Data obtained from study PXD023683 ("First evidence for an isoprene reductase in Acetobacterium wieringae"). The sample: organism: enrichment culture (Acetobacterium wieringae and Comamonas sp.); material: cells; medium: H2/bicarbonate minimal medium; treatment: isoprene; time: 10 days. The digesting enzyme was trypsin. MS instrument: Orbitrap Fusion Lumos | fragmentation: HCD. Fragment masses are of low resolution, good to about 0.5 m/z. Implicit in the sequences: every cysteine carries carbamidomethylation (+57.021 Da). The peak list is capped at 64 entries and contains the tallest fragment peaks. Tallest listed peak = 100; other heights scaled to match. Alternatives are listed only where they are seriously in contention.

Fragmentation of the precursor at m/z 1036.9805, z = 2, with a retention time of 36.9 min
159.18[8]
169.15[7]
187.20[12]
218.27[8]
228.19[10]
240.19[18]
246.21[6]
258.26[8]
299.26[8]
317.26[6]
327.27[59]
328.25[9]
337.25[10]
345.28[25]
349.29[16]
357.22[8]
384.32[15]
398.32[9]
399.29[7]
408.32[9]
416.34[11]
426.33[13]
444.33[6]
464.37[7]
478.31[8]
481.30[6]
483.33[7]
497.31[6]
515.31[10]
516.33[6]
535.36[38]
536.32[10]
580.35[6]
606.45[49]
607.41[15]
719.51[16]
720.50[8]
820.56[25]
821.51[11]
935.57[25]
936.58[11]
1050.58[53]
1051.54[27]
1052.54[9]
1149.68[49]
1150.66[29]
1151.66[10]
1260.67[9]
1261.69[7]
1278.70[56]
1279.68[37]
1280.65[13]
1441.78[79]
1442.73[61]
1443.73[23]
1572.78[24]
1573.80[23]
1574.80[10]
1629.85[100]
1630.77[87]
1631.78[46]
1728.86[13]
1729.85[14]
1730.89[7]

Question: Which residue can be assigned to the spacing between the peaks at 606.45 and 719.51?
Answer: With a residue mass of 113.08, leucine or isoleucine (L/I) matches the gap of 113.06.

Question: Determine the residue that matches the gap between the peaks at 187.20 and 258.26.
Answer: Difference 71.06, in line with alanine (A) (residue mass 71.04).

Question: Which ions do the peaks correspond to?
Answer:
| m/z | ion |
|---|---|
| 218.27 | y2+ |
| 349.29 | y3+ |
| 478.31 | y4+ |
| 535.36 | y5+ |
| 606.45 | y6+ |
| 719.51 | y7+ |
| 820.56 | y8+ |
| 935.57 | y9+ |
| 1050.58 | y10+ |
| 1149.68 | y11+ |
| 1278.70 | y12+ |
| 1441.78 | y13+ |
| 1572.78 | y14+ |
| 1629.85 | y15+ |
| 1728.86 | y16+ |
| 187.20 | b2+ |
| 258.26 | b3+ |
| 345.28 | b4+ |
| 444.33 | b5+ |
| 1260.67 | y12-H2O+ |
| 169.15 | b2-H2O+ |
| 240.19 | b3-H2O+ |
| 327.27 | b4-H2O+ |
| 426.33 | b5-H2O+ |
| 483.33 | b6-H2O+ |
| 159.18 | a2+ |
| 317.26 | a4+ |
| 416.34 | a5+ |
| 536.32 | y5+ 13C |
| 607.41 | y6+ 13C |
| 720.50 | y7+ 13C |
| 821.51 | y8+ 13C |
| 936.58 | y9+ 13C |
| 1051.54 | y10+ 13C |
| 1150.66 | y11+ 13C |
| 1279.68 | y12+ 13C |
| 1442.73 | y13+ 13C |
| 1573.80 | y14+ 13C |
| 1630.77 | y15+ 13C |
| 1729.85 | y16+ 13C |

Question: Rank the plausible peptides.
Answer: VSASVGMYEVDDTIAGEMAK, probability 99%

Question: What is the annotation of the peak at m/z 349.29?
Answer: Identity of m/z 349.29: y3+ - the last 3 residues (MAK), charge 1+.

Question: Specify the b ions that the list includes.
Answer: b2, b3, b4 and b5.

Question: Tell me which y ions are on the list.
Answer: y2, y3, y4, y5, y6, y7, y8, y9, y10, y11, y12, y13, y14, y15 and y16.

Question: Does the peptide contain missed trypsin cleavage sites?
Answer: Zero.